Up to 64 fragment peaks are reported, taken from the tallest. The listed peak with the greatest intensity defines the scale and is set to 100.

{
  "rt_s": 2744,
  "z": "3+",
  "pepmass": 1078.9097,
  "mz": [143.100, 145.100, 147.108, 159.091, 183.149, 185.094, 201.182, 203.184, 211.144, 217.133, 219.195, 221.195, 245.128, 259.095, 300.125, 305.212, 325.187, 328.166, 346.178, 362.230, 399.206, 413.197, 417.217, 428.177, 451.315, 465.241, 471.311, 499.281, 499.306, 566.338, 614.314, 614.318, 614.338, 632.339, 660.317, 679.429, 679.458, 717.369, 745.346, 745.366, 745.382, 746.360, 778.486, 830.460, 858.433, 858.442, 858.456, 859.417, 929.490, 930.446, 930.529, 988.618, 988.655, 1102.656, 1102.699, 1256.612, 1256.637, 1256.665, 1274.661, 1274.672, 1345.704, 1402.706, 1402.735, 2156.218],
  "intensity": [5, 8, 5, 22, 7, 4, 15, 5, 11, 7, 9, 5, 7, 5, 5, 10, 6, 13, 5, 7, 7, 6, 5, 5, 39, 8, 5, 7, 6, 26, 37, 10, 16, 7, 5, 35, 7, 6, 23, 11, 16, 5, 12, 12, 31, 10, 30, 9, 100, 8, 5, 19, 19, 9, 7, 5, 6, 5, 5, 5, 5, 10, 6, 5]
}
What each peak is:
  451.315 y1 +K(+304.21)
  566.338 y2 +D
  679.429 y3 +I
  778.486 y4 +V
  988.618 y6 +PL
  1102.656 y7 +N
  362.230 b1 +(+304.21)-G
  614.318 b3 +HD
  745.366 b4 +M
  858.442 b5 +L
  929.490 b6 +A
  465.241 b6^2
  1274.661 b9 +PFT
  1345.704 b10 +A
  1402.706 b11 +G
  1256.637 b9-H2O
  183.149 PL-CO internal
  211.144 PL internal
  217.133 PF-CO internal
  245.128 PF internal
  325.187 NPL internal
  159.091 imm(W)
  305.212 whole tag
What it could be:
- (+304.21)-GHDMLAPFTAGWQTTDVNPLVIDK(+304.21) (prob. 99%)
PTMs: an iTRAQ 8-plex tag on the N-terminus and an iTRAQ 8-plex tag on K24
Calculated monoisotopic mass: 3233.7004 Da
Precursor error: +2.1 ppm
Residues whose order the peaks leave open: H2-D3, P7-T9, W12-V17, P19-L20

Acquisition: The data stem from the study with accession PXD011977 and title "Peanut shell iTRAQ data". The specimen is from Arachis hypogaea. Sample conditions: run type: fraction series; material: shell; extract: high-pH reversed-phase peptide fraction; itraq channels: mixed treatment conditions. Peptides were generated by digestion with trypsin. Tandem mass spectra were obtained on TripleTOF 5600.